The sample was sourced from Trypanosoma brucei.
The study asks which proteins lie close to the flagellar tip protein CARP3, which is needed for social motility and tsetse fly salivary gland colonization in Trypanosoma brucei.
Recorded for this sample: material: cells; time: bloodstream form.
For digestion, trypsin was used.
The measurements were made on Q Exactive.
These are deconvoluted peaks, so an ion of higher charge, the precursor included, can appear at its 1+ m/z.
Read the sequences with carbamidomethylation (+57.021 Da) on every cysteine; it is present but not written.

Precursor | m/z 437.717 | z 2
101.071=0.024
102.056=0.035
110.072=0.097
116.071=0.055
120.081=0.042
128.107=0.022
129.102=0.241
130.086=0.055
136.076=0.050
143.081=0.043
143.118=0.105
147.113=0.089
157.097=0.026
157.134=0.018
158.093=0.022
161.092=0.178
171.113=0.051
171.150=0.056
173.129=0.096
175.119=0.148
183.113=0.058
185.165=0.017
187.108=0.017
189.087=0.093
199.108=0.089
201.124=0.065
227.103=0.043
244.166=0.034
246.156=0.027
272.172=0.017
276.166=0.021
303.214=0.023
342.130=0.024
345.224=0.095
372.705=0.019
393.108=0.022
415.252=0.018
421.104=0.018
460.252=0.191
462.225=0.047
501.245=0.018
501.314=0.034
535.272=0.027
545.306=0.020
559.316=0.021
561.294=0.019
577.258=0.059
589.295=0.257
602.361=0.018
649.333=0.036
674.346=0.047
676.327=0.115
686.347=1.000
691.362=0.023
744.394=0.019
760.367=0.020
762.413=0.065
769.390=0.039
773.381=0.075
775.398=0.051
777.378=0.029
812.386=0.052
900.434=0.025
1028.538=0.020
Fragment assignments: {"175.119": "y1 +R", "246.156": "y2 +A", "345.224": "y3 +V", "460.252": "y4 +D", "589.295": "y5 +E", "686.347": "y6 +P", "773.381": "y7 +S", "189.087": "b2 +TS", "158.093": "y1-17", "161.092": "a2", "143.118": "int. VA-28", "171.113": "int. VA", "199.108": "int. PE-28", "227.103": "int. PE", "342.130": "int. PED", "102.056": "immonium E"}
Putative peptide: TSPEDVAR, 99%
Modifications: none | Chemical formula: C35H59N11O15 | Explained intensity: 54% | Bonds covered: 7 of 7 | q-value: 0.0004 | From protein: C3H1-type domain-containing protein (Tb03.27F10.750, Q57WV7) | Protein's organism: Trypanosoma brucei | Observed mass: 873.419 Da | Order not fixed by the main ion series: none